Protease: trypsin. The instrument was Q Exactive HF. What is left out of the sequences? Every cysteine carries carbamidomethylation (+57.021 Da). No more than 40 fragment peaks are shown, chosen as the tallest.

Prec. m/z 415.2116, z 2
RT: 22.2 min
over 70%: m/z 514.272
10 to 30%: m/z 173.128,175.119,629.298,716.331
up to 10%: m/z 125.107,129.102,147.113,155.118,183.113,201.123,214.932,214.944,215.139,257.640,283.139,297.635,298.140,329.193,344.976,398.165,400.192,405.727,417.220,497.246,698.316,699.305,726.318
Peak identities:
mz,ion
173.128,a2
175.119,y1
183.113,b2-H2O
201.123,b2
257.640,y4^2+
298.140,b3-H2O
400.192,y3-NH3
417.220,y3
497.246,y4-NH3
514.272,y4
629.298,y5
698.316,y6-H2O
699.305,y6-NH3
716.331,y6
Hits:
- LSDPNQR - very strong
Modified residues: none
Molecular formula: C33H56N12O13
Mass error: -0.4 ppm
Matched intensity: 85%
Cleavages seen: 5 of 6
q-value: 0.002
Order not shown by the fragments: N5-Q6